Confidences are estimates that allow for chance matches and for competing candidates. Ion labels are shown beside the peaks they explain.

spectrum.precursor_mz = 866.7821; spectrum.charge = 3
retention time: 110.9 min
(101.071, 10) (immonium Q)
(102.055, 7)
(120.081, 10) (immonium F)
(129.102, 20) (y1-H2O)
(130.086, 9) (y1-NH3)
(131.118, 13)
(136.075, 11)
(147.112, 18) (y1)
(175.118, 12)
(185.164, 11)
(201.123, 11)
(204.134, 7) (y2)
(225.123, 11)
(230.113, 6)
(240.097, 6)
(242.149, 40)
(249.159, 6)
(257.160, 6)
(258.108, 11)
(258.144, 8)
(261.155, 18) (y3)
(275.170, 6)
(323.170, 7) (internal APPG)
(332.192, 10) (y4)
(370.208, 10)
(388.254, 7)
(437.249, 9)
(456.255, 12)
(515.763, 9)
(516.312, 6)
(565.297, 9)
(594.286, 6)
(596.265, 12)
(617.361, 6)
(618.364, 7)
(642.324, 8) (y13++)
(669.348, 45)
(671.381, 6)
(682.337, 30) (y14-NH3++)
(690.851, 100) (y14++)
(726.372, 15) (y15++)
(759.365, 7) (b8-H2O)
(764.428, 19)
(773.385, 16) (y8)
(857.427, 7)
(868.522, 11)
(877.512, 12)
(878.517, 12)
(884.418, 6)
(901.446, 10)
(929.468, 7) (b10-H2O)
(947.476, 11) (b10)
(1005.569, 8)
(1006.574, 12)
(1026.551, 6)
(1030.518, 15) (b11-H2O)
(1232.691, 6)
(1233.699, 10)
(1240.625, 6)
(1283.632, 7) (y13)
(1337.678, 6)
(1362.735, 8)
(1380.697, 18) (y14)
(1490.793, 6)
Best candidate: SSGPTSLFAVTVAPPGARQ[Deamidated]GQQQAGGK (65%); SSGPTSLFAVTVAPPGARQGQQ[Deamidated]QAGGK (10%); SSGPTSLFAVTVAPPGARQGQQQ[Deamidated]AGGK (10%); SSGPTSLFAVTVAPPGARQGQ[Deamidated]QQAGGK (10%)
The doubt is over which residue is modified.
Protein: Heterogeneous nuclear ribonucleoprotein U (HNRNPU, Q00839)
Residues: 187-213
Species: Homo sapiens

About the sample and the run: Source species: Homo sapiens. The sample: method: strong cation exchange fractionation; extract: strong cation exchange peptide fraction; fraction: SCX fraction 4. Proteolytic enzyme: trypsin. Acquired with HCD fragmentation.